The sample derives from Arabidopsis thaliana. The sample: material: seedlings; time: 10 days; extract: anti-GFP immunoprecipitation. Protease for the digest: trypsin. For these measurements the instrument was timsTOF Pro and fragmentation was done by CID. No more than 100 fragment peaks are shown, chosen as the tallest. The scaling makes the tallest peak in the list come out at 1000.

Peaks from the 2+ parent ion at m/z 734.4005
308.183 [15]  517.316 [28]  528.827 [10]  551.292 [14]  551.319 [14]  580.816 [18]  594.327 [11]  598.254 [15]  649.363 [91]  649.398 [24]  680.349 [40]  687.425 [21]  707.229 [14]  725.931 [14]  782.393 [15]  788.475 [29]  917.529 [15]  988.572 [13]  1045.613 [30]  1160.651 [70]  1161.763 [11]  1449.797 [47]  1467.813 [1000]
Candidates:
* [+57.0215]-LHDKETGITQLR (prob. 35%)
Neutral mass: 1466.786 Da
Peak annotations: y4 (517.32) | y6 (687.43) | y7 (788.48) | y8 (917.53) | y9 (1045.61) | y10 (1160.65) | y10^2 (580.82) | y11^2 (649.36) | b4 (551.29) | b5 (680.35) | prec (1467.81)